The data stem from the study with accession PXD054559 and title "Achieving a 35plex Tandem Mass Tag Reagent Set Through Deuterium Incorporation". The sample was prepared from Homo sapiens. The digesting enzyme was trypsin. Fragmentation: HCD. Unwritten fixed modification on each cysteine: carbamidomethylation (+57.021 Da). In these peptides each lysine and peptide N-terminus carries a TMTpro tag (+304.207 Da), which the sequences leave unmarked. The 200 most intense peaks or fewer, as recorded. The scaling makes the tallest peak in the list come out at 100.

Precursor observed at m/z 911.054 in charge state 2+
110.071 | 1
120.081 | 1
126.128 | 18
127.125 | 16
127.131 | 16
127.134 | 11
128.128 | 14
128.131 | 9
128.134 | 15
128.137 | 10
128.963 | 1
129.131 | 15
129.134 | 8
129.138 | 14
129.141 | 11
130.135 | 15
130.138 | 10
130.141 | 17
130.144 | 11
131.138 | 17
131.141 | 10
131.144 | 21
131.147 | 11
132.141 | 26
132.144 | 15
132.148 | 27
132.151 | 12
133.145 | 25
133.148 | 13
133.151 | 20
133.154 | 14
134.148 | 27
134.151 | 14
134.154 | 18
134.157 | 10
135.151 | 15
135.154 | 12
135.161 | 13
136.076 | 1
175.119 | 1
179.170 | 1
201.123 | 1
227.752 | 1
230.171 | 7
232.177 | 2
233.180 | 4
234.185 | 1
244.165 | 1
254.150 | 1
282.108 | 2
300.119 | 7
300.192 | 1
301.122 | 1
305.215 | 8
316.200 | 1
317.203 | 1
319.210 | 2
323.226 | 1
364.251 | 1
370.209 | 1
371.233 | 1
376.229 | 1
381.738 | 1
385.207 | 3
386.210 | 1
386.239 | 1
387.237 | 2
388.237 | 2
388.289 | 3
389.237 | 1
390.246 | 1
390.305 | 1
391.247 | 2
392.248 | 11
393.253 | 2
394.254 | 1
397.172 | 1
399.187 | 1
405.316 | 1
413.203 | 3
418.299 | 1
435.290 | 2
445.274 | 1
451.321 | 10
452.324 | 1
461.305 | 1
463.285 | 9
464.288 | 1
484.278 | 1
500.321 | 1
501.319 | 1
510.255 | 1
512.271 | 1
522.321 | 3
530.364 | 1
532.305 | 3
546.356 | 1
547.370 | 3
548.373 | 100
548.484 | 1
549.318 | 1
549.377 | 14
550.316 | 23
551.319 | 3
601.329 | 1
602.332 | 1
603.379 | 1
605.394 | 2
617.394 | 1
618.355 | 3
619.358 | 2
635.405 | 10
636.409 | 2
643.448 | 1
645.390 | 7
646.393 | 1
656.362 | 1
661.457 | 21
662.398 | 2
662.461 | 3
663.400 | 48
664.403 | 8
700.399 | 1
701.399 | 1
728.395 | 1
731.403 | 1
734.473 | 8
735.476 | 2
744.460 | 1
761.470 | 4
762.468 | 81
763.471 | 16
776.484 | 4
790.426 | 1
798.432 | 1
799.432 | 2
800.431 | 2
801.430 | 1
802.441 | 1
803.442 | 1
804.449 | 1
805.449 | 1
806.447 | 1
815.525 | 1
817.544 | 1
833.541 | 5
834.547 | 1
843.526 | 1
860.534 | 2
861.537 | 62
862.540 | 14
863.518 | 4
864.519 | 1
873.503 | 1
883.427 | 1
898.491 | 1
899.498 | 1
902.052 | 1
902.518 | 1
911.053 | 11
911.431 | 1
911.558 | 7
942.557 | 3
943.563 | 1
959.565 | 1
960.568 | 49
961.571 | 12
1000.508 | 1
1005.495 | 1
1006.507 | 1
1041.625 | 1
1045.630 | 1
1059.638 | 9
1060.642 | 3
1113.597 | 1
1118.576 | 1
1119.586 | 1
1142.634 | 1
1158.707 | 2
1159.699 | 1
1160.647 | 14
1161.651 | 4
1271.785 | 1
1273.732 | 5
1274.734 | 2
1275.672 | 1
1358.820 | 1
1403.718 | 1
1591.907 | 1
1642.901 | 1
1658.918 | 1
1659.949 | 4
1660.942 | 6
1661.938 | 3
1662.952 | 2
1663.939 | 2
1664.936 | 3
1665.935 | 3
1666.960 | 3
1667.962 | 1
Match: SASLVVPSDIPK
Probability correct: 99%
Chemical formula: C70[13C]14H143N15[15N]4O24
Calculated mass: 1820.0904 Da
Cleavages seen: 11 of 11
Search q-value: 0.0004
Protein match: Protein furry homolog-like (FRYL, O94915)
Location: 2253-2264
Taxon: Homo sapiens
Neutral mass: 1820.093 Da
Ions assigned: 548.373 [y2], 762.468 [b5], 861.537 [b6], 960.568 [y6], 663.400 [b4], 134.148 [tag reporter], 132.148 [tag reporter], 132.141 [tag reporter], 133.145 [tag reporter], 550.316 [b3], 131.144 [tag reporter], 661.457 [y3], 133.151 [tag reporter], 134.154 [tag reporter], 126.128 [tag reporter], 130.141 [tag reporter], 131.138 [tag reporter], 127.131 [tag reporter], 127.125 [tag reporter], 763.471 [b5 13C], 128.134 [tag reporter], 129.131 [tag reporter], 135.151 [tag reporter], 130.135 [tag reporter], 132.144 [tag reporter], 134.151 [tag reporter], 862.540 [b6 13C], 129.138 [tag reporter], 1160.647 [b9], 128.128 [tag reporter], 549.377 [y2 13C], 133.154 [tag reporter], 135.161 [tag reporter], 133.148 [tag reporter], 132.151 [tag reporter], 961.571 [y6 13C], 135.154 [tag reporter], 127.134 [tag reporter], 392.248 [b1], 129.141 [tag reporter], 130.144 [tag reporter], 911.053 [prec++], 131.147 [tag reporter], 131.141 [tag reporter], 134.157 [tag reporter], 635.405 [a4], 130.138 [tag reporter], 451.321 [y1], 128.137 [tag reporter], 128.131 [tag reporter], 463.285 [b2], 1059.638 [y7], 305.215 [intact tag], 734.473 [a5], 129.134 [tag reporter], 664.403 [b4 13C], 300.119 [internal PSD], 645.390 [b4-H2O], 911.558 [prec++ 13C], 1273.732 [b10], 833.541 [a6], 1161.651 [b9 13C], 776.484 [y4], 863.518 [y5], 551.319 [b3 13C], 413.203 [internal PSDI], 662.461 [y3 13C], 942.557 [y6-H2O], 532.305 [b3-H2O], 1060.642 [y7 13C], 522.321 [a3], 393.253 [b1 13C], 1158.707 [y8], 435.290 [a2], 1274.734 [b10 13C], 282.108 [internal PSD-H2O], 735.476 [a5 13C], 636.409 [a4 13C], 364.251 [a1], 843.526 [b6-H2O], 744.460 [b5-H2O], 394.254 [b1 13C2], 445.274 [b2-H2O], 399.187 [internal VPSD], 834.547 [a6 13C], 530.364 [y2-H2O], 646.393 [b4-H2O 13C], 510.255 [internal PSDIP], 1045.630 [b8], 300.192 [internal SLV], 902.052 [prec-H2O++], 643.448 [y3-H2O], 464.288 [b2 13C], 452.324 [y1 13C], 943.563 [y6-H2O 13C], 1271.785 [y9], 1142.634 [b9-H2O], 201.123 [internal SL], 864.519 [y5 13C], 1041.625 [y7-H2O], 301.122 [internal PSD 13C], 1358.820 [y10]